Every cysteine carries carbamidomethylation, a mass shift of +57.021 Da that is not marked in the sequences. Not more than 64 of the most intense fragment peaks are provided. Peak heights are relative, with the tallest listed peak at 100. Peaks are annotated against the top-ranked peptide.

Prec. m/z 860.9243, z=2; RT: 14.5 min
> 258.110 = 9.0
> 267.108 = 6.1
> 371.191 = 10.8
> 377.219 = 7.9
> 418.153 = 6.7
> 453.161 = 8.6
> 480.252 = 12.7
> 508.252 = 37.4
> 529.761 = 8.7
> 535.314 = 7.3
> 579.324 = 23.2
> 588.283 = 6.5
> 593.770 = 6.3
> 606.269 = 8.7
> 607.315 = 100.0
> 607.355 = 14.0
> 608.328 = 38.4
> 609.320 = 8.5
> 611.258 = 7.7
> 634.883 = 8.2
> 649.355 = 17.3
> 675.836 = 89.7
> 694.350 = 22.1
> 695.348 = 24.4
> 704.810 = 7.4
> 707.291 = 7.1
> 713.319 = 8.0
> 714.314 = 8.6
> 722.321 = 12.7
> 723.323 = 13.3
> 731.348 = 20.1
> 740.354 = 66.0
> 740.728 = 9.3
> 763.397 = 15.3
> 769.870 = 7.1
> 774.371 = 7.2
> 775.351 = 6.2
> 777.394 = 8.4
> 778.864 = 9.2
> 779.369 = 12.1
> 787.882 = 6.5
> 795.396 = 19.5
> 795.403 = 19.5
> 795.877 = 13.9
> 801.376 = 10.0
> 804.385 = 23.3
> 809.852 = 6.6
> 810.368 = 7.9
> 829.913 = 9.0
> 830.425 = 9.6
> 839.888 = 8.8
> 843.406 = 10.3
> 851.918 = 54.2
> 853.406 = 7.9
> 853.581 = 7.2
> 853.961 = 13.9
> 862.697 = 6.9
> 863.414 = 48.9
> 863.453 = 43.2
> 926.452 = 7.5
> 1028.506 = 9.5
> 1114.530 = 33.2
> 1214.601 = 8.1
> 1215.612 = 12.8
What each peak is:
258.11	int. QE
267.11	int. EH
371.19	b3+
480.25	a4+
508.25	b4+
535.31	y5+
579.32	a5+
593.77	b10++
607.32	b5+
649.36	y6+
675.84	y12++
694.35	b6+
722.32	b13-H2O++
731.35	b13++
740.35	y13++
763.40	y7+
777.39	b7-H2O+
778.86	b14-H2O++
779.37	b14-NH3++
787.88	b14++
795.40	b7+
795.88	y14-NH3++
804.39	y14++
851.92	p-H2O++
926.45	y8+
1114.53	y10+
Peptide: IQEHVSTYNNSSTIK
Confidence in the match: 0.99
Formula: C73H117N21O27
Calculated monoisotopic mass: 1719.8428 Da
Matched intensity: 58%
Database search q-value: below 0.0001
Observed mass: 1719.834 Da
Order not fixed by the main ion series: S11-T13

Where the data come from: The origin of the sample is Flavobacterium sp. F52. Experimental condition: strain: DSM2064 (UW101); material: whole cells; medium: minimal A medium with xyloglucan. Protease for the digest: trypsin. MS used: Orbitrap Fusion.